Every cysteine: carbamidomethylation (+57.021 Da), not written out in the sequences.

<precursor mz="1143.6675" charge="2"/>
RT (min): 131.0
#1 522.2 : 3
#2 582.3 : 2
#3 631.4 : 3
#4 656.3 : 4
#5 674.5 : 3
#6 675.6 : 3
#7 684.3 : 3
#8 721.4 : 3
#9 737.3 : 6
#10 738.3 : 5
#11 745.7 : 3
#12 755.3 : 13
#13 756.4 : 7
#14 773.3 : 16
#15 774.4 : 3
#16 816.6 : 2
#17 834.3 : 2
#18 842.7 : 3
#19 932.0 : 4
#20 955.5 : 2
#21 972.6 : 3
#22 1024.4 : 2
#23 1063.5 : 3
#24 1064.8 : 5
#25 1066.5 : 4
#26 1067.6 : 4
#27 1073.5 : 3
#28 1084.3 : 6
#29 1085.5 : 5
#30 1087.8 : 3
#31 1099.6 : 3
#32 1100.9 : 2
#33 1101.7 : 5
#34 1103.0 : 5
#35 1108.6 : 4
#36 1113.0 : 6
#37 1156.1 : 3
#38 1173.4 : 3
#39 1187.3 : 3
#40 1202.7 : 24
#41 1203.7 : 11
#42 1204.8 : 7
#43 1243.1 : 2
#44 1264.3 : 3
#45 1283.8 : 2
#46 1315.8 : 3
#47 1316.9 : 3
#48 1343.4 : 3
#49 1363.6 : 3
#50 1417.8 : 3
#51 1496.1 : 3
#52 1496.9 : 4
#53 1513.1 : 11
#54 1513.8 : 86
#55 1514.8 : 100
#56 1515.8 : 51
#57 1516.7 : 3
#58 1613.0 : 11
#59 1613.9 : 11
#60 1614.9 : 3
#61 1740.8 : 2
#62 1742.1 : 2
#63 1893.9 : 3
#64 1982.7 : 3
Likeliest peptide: AASQSTQVPTITEGVAAALLLLK[Label:2H(4)] (very high)
Mods: a SILAC label on K23
Intensity explained: 59%
Bond coverage: 8 of 22
Organism: Homo sapiens
Measured neutral mass: 2285.320 Da
Order not fixed by the main ion series: A1-Q7, P9-T10, G14-V15, A18-K23
Peaks accounted for: 656.3 = b7-H2O; 674.5 = y6; 755.3 = b8-H2O; 773.3 = b8; 774.4 = b8 isotope; 816.6 = y8; 972.6 = y10; 1066.5 = b11-H2O; 1101.7 = y11; 1202.7 = y12; 1203.7 = y12 isotope; 1315.8 = y13; 1316.9 = y13 isotope; 1496.9 = y15-NH3; 1513.8 = y15; 1514.8 = y15 isotope; 1613.0 = y16; 1613.9 = y16 isotope

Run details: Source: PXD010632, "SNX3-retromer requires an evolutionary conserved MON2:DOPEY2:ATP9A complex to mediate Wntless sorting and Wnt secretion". The sample analysed here came from Homo sapiens. Sample conditions: strain: RPE-1; material: cell lysate; extract: GFP nanotrap immunoprecipitation; silac channels: GFP (light), GFP-SNX3 (medium), GFP-SNX12 (heavy). enzyme=trypsin. MS instrument: LTQ Orbitrap Velos | fragmentation: CID. The fragment scans are low resolution (about ±0.5 m/z).